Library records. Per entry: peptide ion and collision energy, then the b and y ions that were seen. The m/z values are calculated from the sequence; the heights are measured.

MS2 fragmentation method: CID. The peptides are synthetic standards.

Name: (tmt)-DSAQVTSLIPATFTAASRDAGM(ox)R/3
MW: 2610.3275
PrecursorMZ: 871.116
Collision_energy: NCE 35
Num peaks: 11
450.213 222 y4
631.325 222 b4
730.393 222 b5
831.441 111 b6
941.478 222 y18++
1031.557 111 b8
1081.568 999 b19++
1134.076 111 y22++
1144.641 222 b9
1145.597 111 b21++
1219.115 111 b22++

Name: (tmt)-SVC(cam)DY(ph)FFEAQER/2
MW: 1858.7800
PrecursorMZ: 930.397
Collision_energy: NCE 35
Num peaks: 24
304.162 50 y2
317.202 180 b1
416.271 220 b2
432.220 220 y3
463.722 20 y7++
503.257 529 y4
576.301 160 b3
585.237 20 y8++
632.300 200 y5
691.328 999 b4
722.766 20 y10++
772.300 160 y11++
779.368 160 y6
934.358 40 b5
1081.426 270 b6
1169.466 919 y8
1228.495 250 b7
1284.493 130 y9
1357.537 440 b8
1428.574 300 b9
1444.524 140 y10
1543.592 130 y11
1556.633 130 b10
1685.676 260 b11

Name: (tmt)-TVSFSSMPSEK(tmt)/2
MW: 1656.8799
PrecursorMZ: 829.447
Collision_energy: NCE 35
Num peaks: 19
331.218 120 b1
376.276 440 y1
430.286 150 b2
497.757 30 y7++
505.318 40 y2
517.318 160 b3
592.350 50 y3
664.387 150 b4
689.403 999 y4
751.419 240 b5
838.451 200 b6
907.476 210 y6
969.491 400 b7
994.508 280 y7
1141.576 190 y8
1153.576 30 b9
1228.608 290 y9
1282.619 120 b10
1327.677 140 y10

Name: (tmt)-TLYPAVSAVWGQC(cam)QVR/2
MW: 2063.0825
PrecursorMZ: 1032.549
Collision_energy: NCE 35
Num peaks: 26
331.218 90 b1
444.302 250 b2
552.274 40 y9++
562.277 20 y4
607.365 450 b3
690.335 20 y5
704.418 20 b4
747.357 120 y6
775.455 110 b5
867.443 180 y15++
874.524 130 b6
933.436 180 y7
961.556 70 b7
1032.504 20 y8
1103.542 80 y9
1131.661 140 b9
1190.573 280 y10
1289.642 90 y11
1317.740 40 b10
1360.679 60 y12
1374.762 20 b11
1457.732 999 y13
1502.820 20 b12
1620.795 170 y14
1733.879 70 y15
1889.978 20 b15

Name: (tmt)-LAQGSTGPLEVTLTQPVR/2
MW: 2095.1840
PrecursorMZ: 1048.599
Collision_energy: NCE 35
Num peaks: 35
343.254 340 b1
371.240 130 y3
414.291 490 b2
499.299 100 y4
521.798 10 y9++
542.350 579 b3
599.371 250 b4
600.346 430 y5
686.403 420 b5
705.901 10 y13++
713.430 160 y6
787.451 519 b6
814.478 549 y7
844.473 430 b7
877.476 30 y17++
913.547 919 y8
941.525 30 b8
1042.589 40 y9
1054.609 110 b9
1155.673 100 y10
1183.652 749 b10
1252.726 579 y11
1282.720 340 b11
1309.747 999 y12
1383.768 110 b12
1410.795 380 y13
1496.852 280 b13
1497.827 370 y14
1554.849 979 y15
1597.900 210 b14
1682.907 400 y16
1725.958 240 b15
1753.944 729 y17
1823.011 30 b16
1922.080 150 b17

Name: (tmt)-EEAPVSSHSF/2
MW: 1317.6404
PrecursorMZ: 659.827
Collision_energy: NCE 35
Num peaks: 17
253.118 10 y2
359.213 20 b1
390.177 60 y3
477.209 50 y4
480.725 10 y9++
488.255 90 b2
533.772 390 b8++
559.292 170 b3
564.241 90 y5
577.288 999 b9++
755.414 210 b5
760.362 40 y7
831.400 40 y8
842.446 180 b6
929.478 370 b7
960.442 20 y9
1066.537 30 b8

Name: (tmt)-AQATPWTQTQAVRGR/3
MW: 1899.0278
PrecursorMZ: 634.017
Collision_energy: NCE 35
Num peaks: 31
194.624 12 y3++
232.140 70 y2
244.159 12 y4++
279.677 23 y5++
301.207 151 b1
343.706 12 y6++
388.242 23 y3
394.230 46 y7++
429.266 197 b2
458.260 58 y8++
487.310 46 y4
500.303 244 b3
508.783 93 y9++
558.347 116 y5
601.351 999 b4
650.349 256 y11++
686.406 58 y6
698.403 23 b5
700.873 105 y12++
736.392 197 y13++
787.453 93 y7
800.421 383 y14++
834.955 279 b13++
863.465 290 b14++
884.483 209 b6
915.512 35 y8
985.530 116 b7
1016.560 35 y9
1113.589 46 b8
1214.637 12 b9
1299.692 12 y11

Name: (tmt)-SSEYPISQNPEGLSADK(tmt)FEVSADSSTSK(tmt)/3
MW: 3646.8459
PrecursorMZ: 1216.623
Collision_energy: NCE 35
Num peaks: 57
376.276 60 y1
404.234 30 b2
463.308 50 y2
506.261 30 y8++
533.277 310 b3
564.355 50 y3
651.387 40 y4
696.340 400 b4
738.419 629 y5
793.393 80 b5
853.446 90 y6
872.480 999 y12++
906.477 230 b6
924.484 90 y7
929.994 60 y13++
965.512 90 y14++
993.509 120 b7
1009.028 140 y15++
1011.516 300 y8
1065.570 60 y16++
1094.081 270 y17++
1110.584 200 y9
1121.568 130 b8
1131.586 70 b17++
1158.602 40 y18++
1205.121 50 b18++
1207.129 50 y19++
1235.611 250 b9
1239.627 90 y10
1264.150 240 y20++
1269.642 280 b19++
1319.176 280 b20++
1328.179 50 y21++
1332.663 20 b10
1362.692 110 b21++
1371.695 300 y22++
1386.695 90 y11
1398.211 70 b22++
1428.237 40 y23++
1455.724 699 b23++
1461.706 180 b11
1476.764 659 y24++
1499.240 30 b24++
1518.727 40 b12
1542.756 50 b25++
1558.295 240 y25++
1593.280 40 b26++
1622.817 40 y26++
1631.811 100 b13
1636.796 30 b27++
1666.333 60 y27++
1718.844 30 b14
1743.953 100 y12
1789.881 40 b15
1858.980 40 y13
1904.907 200 b16
1930.017 30 y14

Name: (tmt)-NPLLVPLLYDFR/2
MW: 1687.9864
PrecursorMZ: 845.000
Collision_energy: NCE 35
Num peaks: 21
322.187 669 y2
344.213 410 b1
437.214 20 y3
441.266 60 b2
554.350 220 b3
600.278 20 y4
667.434 579 b4
713.362 30 y5
766.502 999 b5
826.446 30 y6
863.555 20 b6
923.499 669 y7
976.639 60 b7
1022.567 290 y8
1089.723 70 b8
1135.651 160 y9
1248.735 40 y10
1252.787 30 b9
1345.788 849 y11
1367.814 569 b10
1514.882 20 b11

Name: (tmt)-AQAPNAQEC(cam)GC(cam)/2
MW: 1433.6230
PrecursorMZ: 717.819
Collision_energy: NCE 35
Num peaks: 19
236.070 170 y2
301.207 70 b1
396.101 500 y3
429.266 300 b2
500.303 999 b3
525.143 370 y4
597.356 60 b4
653.202 390 y5
711.399 120 b5
724.239 10 y6
782.436 450 b6
838.282 10 y7
910.494 719 b7
935.335 799 y8
1006.372 230 y9
1039.537 739 b8
1134.430 60 y10
1199.568 340 b9
1256.589 120 b10

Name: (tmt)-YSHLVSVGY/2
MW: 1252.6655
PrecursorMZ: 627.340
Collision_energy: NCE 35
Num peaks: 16
239.103 100 y2
338.171 43 y3
365.708 442 b4++
393.234 14 b1
415.242 757 b5++
425.203 100 y4
458.758 542 b6++
480.266 29 b2
508.292 157 b7++
524.271 57 y5
536.803 999 b8++
617.324 185 b3
730.409 214 b4
829.477 557 b5
861.446 29 y8
916.509 100 b6

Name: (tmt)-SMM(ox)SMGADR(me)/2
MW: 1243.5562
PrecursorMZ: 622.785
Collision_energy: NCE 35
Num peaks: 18
189.135 410 y1
304.162 30 y2
317.202 90 b1
375.199 40 y3
399.168 10 y7++
432.220 70 y4
448.243 90 b2
464.688 10 y8++
563.261 160 y5
595.278 410 b3
650.293 110 y6
682.310 50 b4
797.328 50 y7
813.351 140 b5
870.372 70 b6
928.369 70 y8
941.409 120 b7
1056.436 999 b8